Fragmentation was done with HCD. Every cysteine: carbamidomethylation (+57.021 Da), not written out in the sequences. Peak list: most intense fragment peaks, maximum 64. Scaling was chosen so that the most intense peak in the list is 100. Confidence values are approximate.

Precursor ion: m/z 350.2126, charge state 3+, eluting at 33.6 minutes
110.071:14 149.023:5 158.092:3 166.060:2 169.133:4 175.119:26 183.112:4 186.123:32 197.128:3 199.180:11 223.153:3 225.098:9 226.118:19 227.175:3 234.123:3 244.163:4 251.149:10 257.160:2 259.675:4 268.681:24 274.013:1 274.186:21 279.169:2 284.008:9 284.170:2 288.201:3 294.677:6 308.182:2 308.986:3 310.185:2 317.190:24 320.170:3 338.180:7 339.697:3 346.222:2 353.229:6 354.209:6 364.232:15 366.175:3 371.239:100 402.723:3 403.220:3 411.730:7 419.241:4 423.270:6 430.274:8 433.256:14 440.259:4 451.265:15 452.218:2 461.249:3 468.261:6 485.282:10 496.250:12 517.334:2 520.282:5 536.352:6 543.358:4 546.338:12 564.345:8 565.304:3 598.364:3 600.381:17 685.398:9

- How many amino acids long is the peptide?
  It contains 9 residues.

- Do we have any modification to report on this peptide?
  No reportable modification.

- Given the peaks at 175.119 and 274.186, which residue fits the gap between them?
  With a residue mass of 99.068, valine (V) matches the gap of 99.067.

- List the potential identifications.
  {"LIHSLNPVR": "confident"}

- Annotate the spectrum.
  * 371.239 = y3
* 186.123 = y3(2+)
* 175.119 = y1
* 274.186 = y2
* 451.265 = b4
* 364.232 = b3
* 433.256 = b4-18
* 110.071 = immonium H
* 546.338 = b5-18
* 199.180 = a2
* 485.282 = y4
* 251.149 = internal IH
* 685.398 = y6
* 225.098 = internal HS
* 564.345 = b5
* 411.730 = y7(2+)
* 338.180 = internal IHS
* 423.270 = a4
* 536.352 = a5
* 354.209 = y3-17
* 353.229 = y3-18
* 169.133 = internal PV-28
* 403.220 = y7-17(2+)
* 197.128 = internal PV
* 402.723 = y7-18(2+)
* 223.153 = internal IH-28
* 339.697 = b6(2+)
* 158.092 = y1-17
* 598.364 = y5
* 320.170 = internal IHS-18
* 227.175 = b2
* 257.160 = y2-17
* 346.222 = b3-18

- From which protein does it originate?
  Probable serine carboxypeptidase CPVL (CPVL, Q9H3G5), residues 216 to 224.